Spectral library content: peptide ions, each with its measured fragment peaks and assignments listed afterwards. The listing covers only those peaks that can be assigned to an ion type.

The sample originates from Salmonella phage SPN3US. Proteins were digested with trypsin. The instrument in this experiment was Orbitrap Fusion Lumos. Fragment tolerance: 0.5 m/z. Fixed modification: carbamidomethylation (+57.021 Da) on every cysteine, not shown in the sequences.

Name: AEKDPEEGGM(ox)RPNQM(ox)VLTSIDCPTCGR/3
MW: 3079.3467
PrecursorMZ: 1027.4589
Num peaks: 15
173.05 14 a2
175.11 14 y1
426.24 23 b4-H2O
444.17 81 b4
445.10 7 b4 13C
590.27 14 y5
750.29 100 y6
865.39 21 y7
884.36 5 y15++
913.44 8 b9
978.60 12 y8
1065.55 17 y9
1141.80 10 y20++
1166.41 19 y10
1279.66 7 y11
Confidence in the match: high, 99%